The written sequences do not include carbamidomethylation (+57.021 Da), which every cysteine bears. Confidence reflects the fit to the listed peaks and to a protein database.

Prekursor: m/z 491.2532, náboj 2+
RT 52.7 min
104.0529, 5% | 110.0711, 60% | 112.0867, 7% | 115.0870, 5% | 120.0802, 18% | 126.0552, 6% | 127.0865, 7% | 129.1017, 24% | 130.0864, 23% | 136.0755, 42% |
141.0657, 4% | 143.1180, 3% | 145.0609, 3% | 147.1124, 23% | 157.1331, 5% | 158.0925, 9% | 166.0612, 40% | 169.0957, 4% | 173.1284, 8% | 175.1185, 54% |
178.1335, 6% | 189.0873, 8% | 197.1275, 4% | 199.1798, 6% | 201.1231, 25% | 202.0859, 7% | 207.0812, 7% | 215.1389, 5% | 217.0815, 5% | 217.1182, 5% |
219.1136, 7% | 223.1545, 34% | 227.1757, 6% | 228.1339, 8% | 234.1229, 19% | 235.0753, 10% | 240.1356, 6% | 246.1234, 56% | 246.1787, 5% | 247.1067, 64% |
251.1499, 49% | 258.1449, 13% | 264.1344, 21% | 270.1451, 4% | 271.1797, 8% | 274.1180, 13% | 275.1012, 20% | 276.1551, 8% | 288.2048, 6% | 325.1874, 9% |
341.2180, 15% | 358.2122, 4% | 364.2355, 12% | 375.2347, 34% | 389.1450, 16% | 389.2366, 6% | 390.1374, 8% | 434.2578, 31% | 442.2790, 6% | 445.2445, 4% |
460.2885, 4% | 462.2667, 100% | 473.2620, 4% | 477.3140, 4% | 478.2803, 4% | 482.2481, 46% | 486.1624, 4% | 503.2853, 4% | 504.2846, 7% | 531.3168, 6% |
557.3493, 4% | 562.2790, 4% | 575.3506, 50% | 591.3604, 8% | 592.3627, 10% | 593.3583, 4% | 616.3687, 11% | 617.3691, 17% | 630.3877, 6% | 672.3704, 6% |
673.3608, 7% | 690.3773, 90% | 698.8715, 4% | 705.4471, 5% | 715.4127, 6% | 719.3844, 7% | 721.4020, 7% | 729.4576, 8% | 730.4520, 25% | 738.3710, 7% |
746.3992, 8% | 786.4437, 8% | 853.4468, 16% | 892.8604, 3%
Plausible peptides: {"QYDLSSLR": "99%"}
Modified residues: none; Molecular formula: C42H68N12O15; Monoisotopic mass: 980.4927 Da; Explained intensity: 38%; Protein's organism: Cupriavidus metallidurans; Precursor neutral mass: 980.492 Da; Order not shown by the fragments: none
Assigned peaks: y1 = 175.1185 | y2 = 288.2048 | y3 = 375.2347 | y4 = 462.2667 | y5 = 575.3506 | y6 = 690.3773 | y7 = 853.4468 | y1-NH3 = 158.0925 | y2-NH3 = 271.1797 | y3-NH3 = 358.2122 | y4-NH3 = 445.2445 | y6-H2O = 672.3704 | b2-H2O = 274.1180 | b2-NH3 = 275.1012 | b3-H2O = 389.1450 | a2 = 264.1344 | parent-H2O²⁺ = 482.2481 | imm(R-NH3) = 112.0867 | imm(Y) = 136.0755
Apparently also in the isolation window: IHIINLEK/2 at m/z 490.30, with y1 = 147.1124 | b2 = 251.1499 | y2 = 276.1551 | b3 = 364.2355 | y3 = 389.2366 | y4 = 503.2853 | b5 = 591.3604 | y5 = 616.3687

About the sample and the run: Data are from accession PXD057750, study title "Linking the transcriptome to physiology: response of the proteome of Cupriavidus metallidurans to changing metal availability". Sample origin: Cupriavidus metallidurans CH34. The sample: medium: Tris-buffered mineral salt medium with sodium gluconate. Proteins were cut into peptides with trypsin. Instrument = Orbitrap Exploris 480; fragmentation = HCD.